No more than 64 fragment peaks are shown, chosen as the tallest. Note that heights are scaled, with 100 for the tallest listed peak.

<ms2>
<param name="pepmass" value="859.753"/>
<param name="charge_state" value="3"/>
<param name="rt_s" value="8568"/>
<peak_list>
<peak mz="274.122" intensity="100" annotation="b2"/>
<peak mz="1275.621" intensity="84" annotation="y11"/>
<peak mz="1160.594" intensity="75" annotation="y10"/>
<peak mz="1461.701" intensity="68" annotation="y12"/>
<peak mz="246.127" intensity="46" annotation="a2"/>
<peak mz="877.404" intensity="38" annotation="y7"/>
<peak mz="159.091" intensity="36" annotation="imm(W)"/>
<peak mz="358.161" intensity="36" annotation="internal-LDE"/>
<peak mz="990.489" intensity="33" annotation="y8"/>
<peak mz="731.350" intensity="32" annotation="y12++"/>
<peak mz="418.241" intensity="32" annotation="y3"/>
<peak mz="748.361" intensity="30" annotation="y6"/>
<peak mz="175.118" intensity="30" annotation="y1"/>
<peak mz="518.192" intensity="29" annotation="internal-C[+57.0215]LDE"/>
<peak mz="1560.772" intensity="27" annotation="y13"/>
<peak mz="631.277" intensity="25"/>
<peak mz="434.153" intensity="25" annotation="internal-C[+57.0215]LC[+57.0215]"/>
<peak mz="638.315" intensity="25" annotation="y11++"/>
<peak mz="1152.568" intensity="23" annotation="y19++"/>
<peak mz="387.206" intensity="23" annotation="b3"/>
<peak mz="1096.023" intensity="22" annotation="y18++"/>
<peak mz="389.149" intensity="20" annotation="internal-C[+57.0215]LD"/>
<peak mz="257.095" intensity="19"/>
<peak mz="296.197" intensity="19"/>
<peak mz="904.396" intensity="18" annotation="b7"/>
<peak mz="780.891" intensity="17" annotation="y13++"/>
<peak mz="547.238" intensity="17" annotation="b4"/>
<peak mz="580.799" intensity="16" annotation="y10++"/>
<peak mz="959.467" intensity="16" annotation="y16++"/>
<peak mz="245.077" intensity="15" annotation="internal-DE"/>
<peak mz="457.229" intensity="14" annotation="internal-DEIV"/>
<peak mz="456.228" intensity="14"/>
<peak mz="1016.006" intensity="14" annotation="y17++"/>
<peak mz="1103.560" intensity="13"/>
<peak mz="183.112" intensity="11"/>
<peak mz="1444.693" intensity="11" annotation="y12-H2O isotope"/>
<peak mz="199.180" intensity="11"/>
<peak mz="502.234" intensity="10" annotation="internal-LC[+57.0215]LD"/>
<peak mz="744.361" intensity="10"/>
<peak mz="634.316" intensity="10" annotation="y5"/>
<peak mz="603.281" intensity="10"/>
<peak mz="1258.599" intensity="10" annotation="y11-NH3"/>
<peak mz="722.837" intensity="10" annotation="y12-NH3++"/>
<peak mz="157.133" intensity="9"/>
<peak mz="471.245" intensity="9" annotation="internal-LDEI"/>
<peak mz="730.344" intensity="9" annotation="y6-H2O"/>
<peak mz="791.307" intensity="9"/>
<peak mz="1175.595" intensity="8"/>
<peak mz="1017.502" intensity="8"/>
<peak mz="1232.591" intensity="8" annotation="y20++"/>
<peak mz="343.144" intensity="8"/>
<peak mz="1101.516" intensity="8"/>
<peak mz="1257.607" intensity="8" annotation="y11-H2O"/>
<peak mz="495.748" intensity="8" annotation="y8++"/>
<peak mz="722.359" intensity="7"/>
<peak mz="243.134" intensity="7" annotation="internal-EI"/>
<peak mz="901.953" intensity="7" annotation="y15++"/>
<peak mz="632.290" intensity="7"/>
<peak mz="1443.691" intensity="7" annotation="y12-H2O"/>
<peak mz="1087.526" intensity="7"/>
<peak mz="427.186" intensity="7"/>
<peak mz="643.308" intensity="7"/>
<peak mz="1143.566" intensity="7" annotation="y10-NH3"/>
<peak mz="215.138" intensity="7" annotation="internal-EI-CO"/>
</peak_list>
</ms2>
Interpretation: IC[+57.0215]LC[+57.0215]LDEIVWN[+0.9840]GLLENTDKDR
Reliability: firm
Lower-ranked matches: none in contention
Chemical formula: C110H177N29O38S2
Theoretical neutral mass: 2576.2251 Da
Intensity explained: 83%
Neutral mass: 2576.237 Da

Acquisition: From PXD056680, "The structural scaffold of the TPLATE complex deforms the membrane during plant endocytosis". Sample origin: Arabidopsis thaliana. The study determines the structure and flexibility of the plant TPLATE endocytic complex by integrative structural approaches including crosslinking mass spectrometry. The peptides come from proteins digested with trypsin.